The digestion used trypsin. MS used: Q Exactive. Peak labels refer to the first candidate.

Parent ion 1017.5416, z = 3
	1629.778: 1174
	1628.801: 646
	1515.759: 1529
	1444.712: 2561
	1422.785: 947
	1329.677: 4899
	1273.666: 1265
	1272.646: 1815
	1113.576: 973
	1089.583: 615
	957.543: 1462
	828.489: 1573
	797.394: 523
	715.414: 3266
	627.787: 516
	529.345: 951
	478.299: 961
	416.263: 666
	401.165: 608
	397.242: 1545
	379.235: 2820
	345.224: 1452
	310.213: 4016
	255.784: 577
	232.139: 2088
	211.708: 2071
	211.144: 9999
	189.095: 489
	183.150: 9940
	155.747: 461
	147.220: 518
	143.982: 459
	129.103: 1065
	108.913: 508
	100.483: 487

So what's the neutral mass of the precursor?
With 1.00728 as the proton mass, (m/z − 1.00728) × 3 = 3049.603 Da.

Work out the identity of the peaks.
232.14: y2
345.22: y3
416.26: y4
529.35: y5
715.41: y7
828.49: y8
957.54: y9
1272.65: y12
1329.68: y13
1444.71: y14
1515.76: y15
1628.80: y16
211.14: b2
310.21: b3
397.24: b4
797.39: b8
1422.79: b14
379.24: b4-H2O
478.30: b5-H2O
183.15: a2
401.17: int. VGDE

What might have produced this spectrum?
- PIVSVGDEVVKGEILADGPSMELGELALGR - very strong, 99%

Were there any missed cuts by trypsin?
The peptide has 1, after K11.